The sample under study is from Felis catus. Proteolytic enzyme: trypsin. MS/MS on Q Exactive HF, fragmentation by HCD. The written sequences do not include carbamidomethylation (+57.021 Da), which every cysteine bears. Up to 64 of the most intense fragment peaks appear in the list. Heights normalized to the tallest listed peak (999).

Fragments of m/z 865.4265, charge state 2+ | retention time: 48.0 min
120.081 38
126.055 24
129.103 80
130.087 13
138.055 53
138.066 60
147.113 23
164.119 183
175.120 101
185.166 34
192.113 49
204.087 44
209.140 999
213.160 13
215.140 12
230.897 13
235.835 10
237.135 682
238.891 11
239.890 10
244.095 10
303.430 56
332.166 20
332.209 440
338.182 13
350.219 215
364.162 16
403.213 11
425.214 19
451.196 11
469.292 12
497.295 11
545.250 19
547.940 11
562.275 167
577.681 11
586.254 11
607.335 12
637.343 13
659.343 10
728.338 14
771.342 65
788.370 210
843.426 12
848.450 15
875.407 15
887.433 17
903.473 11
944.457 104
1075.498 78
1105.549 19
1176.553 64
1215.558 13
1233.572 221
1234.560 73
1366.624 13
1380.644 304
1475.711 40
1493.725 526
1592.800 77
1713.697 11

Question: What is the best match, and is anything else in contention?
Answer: HVIFGTMGVPEHSYR [very high]

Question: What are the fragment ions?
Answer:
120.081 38 Imm-F
126.055 24 n/a
129.103 80 n/a
130.087 13 n/a
138.055 53 n/a
138.066 60 n/a
147.113 23 n/a
164.119 183 n/a
175.120 101 y1
185.166 34 VI-CO internal
192.113 49 n/a
204.087 44 n/a
209.140 999 a2
213.160 13 VI internal
215.140 12 n/a
230.897 13 n/a
235.835 10 n/a
237.135 682 b2
238.891 11 n/a
239.890 10 n/a
244.095 10 n/a
303.430 56 n/a
332.166 20 n/a
332.209 440 b3-H2O
338.182 13 y2
350.219 215 b3
364.162 16 PEH internal
403.213 11 n/a
425.214 19 y3
451.196 11 PEHS internal
469.292 12 a4
497.295 11 b4
545.250 19 y4-NH3
547.940 11 n/a
562.275 167 y4
577.681 11 n/a
586.254 11 n/a
607.335 12 n/a
637.343 13 b6-H2O
659.343 10 n/a
728.338 14 n/a
771.342 65 y6-NH3
788.370 210 y6
843.426 12 b8
848.450 15 n/a
875.407 15 n/a
887.433 17 y7
903.473 11 n/a
944.457 104 y8
1075.498 78 y9
1105.549 19 n/a
1176.553 64 y10
1215.558 13 y11-H2O
1233.572 221 y11
1234.560 73 n/a
1366.624 13 n/a
1380.644 304 y12
1475.711 40 y13-H2O
1493.725 526 y13
1592.800 77 y14
1713.697 11 n/a